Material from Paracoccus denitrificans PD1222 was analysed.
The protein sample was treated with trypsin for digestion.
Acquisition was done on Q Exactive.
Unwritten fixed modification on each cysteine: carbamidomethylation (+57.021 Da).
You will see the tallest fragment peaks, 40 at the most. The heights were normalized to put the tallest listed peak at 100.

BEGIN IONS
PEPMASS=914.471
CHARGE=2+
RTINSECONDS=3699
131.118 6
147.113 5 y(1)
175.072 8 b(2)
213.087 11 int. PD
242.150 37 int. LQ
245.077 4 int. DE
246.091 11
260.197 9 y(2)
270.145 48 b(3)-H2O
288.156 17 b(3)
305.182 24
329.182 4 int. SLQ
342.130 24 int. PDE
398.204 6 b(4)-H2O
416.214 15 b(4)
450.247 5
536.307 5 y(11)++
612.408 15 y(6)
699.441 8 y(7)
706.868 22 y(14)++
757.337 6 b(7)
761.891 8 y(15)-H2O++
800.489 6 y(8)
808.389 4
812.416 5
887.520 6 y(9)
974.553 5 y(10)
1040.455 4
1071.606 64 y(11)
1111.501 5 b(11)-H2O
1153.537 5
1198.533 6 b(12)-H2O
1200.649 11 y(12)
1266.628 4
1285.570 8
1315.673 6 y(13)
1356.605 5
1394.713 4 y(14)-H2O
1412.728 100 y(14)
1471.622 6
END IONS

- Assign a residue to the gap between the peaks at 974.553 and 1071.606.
  Gap 97.053: proline (P), residue mass 97.053.

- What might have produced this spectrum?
  SSLQPDEPSSTSPAAILK (99%)
Probably mixed in: MNIDASSSTDSGVDFGAR (2+, m/z 915.40): b(2) 246.091, y(4) 450.247, y(13) 1285.570, y(14) 1356.605, y(15) 1471.622